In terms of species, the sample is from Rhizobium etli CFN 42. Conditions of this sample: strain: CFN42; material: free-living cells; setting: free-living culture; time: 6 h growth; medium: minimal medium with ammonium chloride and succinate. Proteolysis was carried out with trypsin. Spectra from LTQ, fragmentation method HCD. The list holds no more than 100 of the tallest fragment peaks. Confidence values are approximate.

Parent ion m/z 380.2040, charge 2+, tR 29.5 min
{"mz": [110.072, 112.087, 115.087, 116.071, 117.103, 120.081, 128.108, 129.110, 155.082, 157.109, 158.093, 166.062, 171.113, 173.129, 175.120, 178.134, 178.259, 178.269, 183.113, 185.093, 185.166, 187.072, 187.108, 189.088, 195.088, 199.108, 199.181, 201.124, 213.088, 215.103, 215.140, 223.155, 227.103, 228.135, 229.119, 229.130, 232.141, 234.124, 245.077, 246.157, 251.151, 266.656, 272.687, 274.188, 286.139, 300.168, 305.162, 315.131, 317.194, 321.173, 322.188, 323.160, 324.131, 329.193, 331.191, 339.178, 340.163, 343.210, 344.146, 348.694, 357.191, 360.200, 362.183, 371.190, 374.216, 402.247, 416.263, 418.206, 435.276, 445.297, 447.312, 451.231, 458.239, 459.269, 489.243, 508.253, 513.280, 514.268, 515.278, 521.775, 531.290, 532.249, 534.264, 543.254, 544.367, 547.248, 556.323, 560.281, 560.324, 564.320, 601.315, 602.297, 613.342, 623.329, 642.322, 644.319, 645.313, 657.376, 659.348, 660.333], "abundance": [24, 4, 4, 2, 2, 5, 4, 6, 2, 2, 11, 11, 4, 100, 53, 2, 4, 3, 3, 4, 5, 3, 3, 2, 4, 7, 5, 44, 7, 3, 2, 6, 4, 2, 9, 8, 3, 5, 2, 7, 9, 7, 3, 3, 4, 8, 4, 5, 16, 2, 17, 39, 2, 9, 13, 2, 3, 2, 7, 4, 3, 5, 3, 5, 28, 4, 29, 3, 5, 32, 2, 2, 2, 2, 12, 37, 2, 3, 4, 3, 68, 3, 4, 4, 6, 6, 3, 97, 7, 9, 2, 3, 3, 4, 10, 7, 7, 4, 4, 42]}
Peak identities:
  175.120 y1 +R
  246.157 y2 +A
  317.194 y3 +A
  416.263 y4 +V
  531.290 y5 +D
  660.333 y6 +E
  229.119 b2 +VE
  344.146 b3 +D
  157.109 y1-H2O
  158.093 y1-NH3
  229.130 y2-NH3
  300.168 y3-NH3
  513.280 y5-H2O
  514.268 y5-NH3
  642.322 y6-H2O
  201.124 a2
  286.139 internal-DVA
  112.087 imm(R-NH3)
Proposed peptide: VEDVAAR
Estimated confidence: confident
Other contenders: none found
Formula: C31H54N10O12
Share of listed intensity explained: 32%
Cleavages seen: 6 of 6
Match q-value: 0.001
From protein: Amino acid processing protein (RHE_PE00381, Q2K122)
Residues: 356-362
Organism: Rhizobium etli
Precursor neutral mass: 758.393 Da
Order not fixed by the main ion series: none